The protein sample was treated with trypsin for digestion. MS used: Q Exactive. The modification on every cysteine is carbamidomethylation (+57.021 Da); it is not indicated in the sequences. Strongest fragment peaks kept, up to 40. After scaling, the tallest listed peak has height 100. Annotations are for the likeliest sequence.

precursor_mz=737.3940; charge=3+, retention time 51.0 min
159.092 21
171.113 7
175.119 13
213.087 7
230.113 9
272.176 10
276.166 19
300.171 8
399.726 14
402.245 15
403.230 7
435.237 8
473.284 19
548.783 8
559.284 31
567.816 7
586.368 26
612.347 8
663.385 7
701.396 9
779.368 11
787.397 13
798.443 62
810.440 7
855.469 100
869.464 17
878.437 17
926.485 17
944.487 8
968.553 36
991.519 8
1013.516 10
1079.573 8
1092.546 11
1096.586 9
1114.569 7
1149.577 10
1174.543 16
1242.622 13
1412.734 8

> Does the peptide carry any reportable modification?
None to report.

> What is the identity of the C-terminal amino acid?
Arginine, i.e. R.

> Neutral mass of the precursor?
The value is 2209.160 Da, the product of (m/z − 1.00728) and 3.

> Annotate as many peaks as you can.
175.12 -> y1, 402.25 -> y4, 473.28 -> y5, 586.37 -> y6, 701.40 -> y7, 798.44 -> y8, 399.73 -> y8²⁺, 855.47 -> y9, 968.55 -> y10, 612.35 -> b6, 869.46 -> b8, 435.24 -> b8²⁺, 926.49 -> b9, 1013.52 -> b10, 1114.57 -> b11, 1242.62 -> b12, 1412.73 -> b14, 548.78 -> b11-H2O²⁺, 171.11 -> internal LG, 213.09 -> internal PD, 230.11 -> internal TQ, 159.09 -> imm(W)

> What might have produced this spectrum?
#1 GRPTLSWAGSTQLGPDLAGAVR 99%

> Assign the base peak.
You are looking at y9 at m/z 855.469, which corresponds to the last 9 residues (GPDLAGAVR), charge 1+.

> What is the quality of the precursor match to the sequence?
Error in ppm: -0.1 (calculated m/z 737.3941).

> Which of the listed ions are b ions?
b6, b8, b9, b10, b11, b12 and b14.

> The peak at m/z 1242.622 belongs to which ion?
m/z 1242.622 is identified as b12, representing the first 12 residues (GRPTLSWAGSTQ), charge 1+.